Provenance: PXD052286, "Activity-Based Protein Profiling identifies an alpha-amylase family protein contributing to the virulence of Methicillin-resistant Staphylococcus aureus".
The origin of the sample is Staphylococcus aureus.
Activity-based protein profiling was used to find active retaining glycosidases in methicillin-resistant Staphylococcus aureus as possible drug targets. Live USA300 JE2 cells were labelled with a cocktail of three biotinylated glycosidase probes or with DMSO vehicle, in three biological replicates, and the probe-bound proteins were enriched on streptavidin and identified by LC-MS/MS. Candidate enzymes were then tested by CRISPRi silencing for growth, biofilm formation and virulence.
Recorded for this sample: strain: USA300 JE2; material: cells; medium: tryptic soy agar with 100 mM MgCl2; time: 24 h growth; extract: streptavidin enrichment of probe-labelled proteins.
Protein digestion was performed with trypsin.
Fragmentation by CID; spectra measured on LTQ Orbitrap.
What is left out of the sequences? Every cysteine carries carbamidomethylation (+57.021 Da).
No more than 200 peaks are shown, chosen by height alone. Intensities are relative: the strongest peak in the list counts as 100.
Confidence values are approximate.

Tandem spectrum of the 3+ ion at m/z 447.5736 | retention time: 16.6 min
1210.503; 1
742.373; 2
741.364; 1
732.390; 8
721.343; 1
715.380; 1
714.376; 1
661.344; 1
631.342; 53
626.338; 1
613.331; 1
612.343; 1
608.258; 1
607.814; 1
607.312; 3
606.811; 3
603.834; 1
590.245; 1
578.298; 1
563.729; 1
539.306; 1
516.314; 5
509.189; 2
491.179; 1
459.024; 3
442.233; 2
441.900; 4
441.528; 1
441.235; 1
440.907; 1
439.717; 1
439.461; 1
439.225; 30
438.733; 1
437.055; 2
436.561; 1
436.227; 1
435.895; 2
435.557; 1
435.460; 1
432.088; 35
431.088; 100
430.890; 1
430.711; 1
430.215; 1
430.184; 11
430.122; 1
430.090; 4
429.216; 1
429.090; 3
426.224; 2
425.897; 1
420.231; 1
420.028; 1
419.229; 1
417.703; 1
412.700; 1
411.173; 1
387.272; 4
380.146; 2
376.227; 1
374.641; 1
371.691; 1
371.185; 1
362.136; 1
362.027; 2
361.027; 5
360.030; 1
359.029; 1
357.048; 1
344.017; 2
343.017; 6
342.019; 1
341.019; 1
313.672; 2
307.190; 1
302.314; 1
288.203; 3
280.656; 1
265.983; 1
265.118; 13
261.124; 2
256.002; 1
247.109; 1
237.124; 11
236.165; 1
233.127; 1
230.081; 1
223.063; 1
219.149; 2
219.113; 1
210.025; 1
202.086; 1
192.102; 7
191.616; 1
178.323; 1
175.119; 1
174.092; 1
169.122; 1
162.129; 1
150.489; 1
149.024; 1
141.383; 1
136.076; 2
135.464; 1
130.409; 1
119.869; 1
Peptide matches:
- KGGPFIDSLNHR (confidence 90%)
PTMs: none
Matched intensity: 6%
Bonds covered: 7 of 11
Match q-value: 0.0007
Precursor neutral mass: 1339.699 Da
Order not shown by the fragments: G3-I6, N10-H11
Labelled peaks: prec-NH3^3+ at 441.900, y_11^2+ at 606.811, y_11^2+ isotope at 607.312, y_3 at 426.224, y_5^2+ at 313.672, prec-NH3^3+ isotope at 442.233, y_1 at 175.119, y_6^2+ at 371.185, y_11^2+ 2nd isotope at 607.814, y_6 at 741.364, y_4 at 539.306, y_10^2+ at 578.298, y_5 at 626.338, y_6^2+ isotope at 371.691